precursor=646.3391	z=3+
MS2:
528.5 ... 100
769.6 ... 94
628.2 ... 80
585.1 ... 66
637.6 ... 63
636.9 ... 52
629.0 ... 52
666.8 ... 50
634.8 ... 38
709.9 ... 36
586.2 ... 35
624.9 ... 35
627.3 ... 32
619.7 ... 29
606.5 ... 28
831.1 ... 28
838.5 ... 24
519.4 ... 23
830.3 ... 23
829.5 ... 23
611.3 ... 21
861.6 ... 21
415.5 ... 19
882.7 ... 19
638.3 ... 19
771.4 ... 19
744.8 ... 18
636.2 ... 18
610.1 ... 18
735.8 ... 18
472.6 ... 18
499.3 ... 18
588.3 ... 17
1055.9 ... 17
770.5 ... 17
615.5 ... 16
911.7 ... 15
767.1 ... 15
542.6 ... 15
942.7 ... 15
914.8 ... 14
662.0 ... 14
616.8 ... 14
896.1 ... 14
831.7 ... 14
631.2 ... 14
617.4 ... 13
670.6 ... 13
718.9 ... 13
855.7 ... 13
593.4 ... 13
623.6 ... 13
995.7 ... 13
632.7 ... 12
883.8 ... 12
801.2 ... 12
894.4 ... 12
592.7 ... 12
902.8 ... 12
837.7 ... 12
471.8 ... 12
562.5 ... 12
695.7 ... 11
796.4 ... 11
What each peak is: 519.4 [y5]; 606.5 [y6]; 769.6 [y7]; 882.7 [y8]; 995.7 [y9]; 829.5 [b8]; 942.7 [b9]; 528.5 [b10^2]; 585.1 [b11^2]; 666.8 [b12^2]; 709.9 [b13^2]; 838.5 [b16^2]; 896.1 [b17^2]; 415.5 [b8^2 or y4-NH3]; 770.5 [y7 13C]; 883.8 [y8 13C]
Possible identities:
1) HATDFSGLLLLYSSLGDK (99%)
Modifications: none; Chemical formula: C88H137N21O28; Theoretical neutral mass: 1935.9942 Da; Precursor mass error: +0.7 ppm; Intensity explained: 35%; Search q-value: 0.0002; Order taken from the database: H1-L8, S14-G16

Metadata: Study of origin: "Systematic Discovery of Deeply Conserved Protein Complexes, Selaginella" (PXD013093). Source species: Selaginella moellendorffii. The sample: run type: fraction series; material: green tissue; extract: native protein extract, size exclusion chromatography; fraction: SEC fraction 12. The digesting enzyme was trypsin. The spectra were recorded on Orbitrap Fusion Lumos. Expect fragment mass errors of up to 0.5 m/z.